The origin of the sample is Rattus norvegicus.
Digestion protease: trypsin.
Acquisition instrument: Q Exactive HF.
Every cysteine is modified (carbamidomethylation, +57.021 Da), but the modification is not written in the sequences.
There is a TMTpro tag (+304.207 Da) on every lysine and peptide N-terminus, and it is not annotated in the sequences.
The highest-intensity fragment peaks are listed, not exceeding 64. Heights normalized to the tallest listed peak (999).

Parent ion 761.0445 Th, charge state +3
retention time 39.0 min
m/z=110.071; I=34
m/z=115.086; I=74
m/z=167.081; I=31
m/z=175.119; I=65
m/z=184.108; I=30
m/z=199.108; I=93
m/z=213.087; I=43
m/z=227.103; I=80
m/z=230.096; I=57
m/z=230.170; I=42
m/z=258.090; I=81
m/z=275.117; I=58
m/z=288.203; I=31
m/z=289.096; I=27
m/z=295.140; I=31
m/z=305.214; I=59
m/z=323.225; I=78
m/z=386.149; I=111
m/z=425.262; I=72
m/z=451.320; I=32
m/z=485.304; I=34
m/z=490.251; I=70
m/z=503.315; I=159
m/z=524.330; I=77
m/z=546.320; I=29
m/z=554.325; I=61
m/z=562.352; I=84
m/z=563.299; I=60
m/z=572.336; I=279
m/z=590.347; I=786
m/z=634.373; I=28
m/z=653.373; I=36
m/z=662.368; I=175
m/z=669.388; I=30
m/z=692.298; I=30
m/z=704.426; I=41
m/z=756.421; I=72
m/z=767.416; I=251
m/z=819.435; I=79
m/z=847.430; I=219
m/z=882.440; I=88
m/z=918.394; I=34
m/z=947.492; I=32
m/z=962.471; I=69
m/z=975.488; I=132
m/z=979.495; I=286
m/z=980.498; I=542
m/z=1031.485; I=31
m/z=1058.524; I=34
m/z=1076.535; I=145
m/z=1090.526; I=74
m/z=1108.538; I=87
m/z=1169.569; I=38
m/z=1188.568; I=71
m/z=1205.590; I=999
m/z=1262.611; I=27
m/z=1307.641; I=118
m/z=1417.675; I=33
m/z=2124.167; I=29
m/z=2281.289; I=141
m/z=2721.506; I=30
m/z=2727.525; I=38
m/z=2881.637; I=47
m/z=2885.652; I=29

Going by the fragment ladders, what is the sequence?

In neutral form, the 3+ precursor at m/z 761.0445 has a mass of 2280.112 Da.

y series, read from the C-terminus, starting from water plus a proton (19.018):
y1 175.119: +156.101 = R
y2 288.203: +113.084 = L/I
y3 425.262: +137.059 = H
y4 524.330: +99.068 = V
y5 653.373: +129.043 = E
y6 767.416: +114.043 = N
y7 882.440: +115.024 = D
y8 979.495: +97.055 = P
y9 1108.538: +129.043 = E
y10 1205.590: +97.052 = P
Remaining mass between the last y ion and MH+: 1075.53 = residues left unassigned

Beginning at a proton (1.007), read the b ions from the N-terminus:
b2 503.315: +502.308 = possibly P + T, after taking off the terminal +304.21
b3 590.347: +87.032 = S
b5 847.430: +257.083 = possibly C(+57.02) + P, or E + Q
b6 975.488: +128.058 = Q
b7 1076.535: +101.047 = T

From these steps alone: <502.308>S<257.083>QTPEPDNEVHLR. Leu and Ile weigh the same, so both are written L.

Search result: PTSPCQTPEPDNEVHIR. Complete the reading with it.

[TMTpro]-PT weighs 502.308, for the gap of 502.308.
PC[Carbamidomethyl] weighs 257.083, for the gap of 257.083.
The whole peptide comes to 2280.113 Da, against 2280.112 measured.

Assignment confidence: 0.99
Marked peaks: 175.119 is y1, 288.203 is y2, 425.262 is y3, 524.330 is y4, 653.373 is y5, 767.416 is y6, 882.440 is y7, 979.495 is y8, 490.251 is y8++, 1108.538 is y9, 1205.590 is y10, 503.315 is b2, 590.347 is b3, 847.430 is b5, 975.488 is b6, 1076.535 is b7, 962.471 is y8-NH3, 1090.526 is y9-H2O, 1188.568 is y10-NH3, 1417.675 is y12-NH3, 485.304 is b2-H2O, 572.336 is b3-H2O, 669.388 is b4-H2O, 1058.524 is b7-H2O, 562.352 is a3, 819.435 is a5, 947.492 is a6, 199.108 is internal-TP, 213.087 is internal-PD, 227.103 is internal-PE, 230.096 is internal-PC-CO, 258.090 is internal-PC, 289.096 is internal-CQ, 386.149 is internal-PCQ, 692.298 is internal-PDNEVH, 110.071 is imm. H, 305.214 is intact tag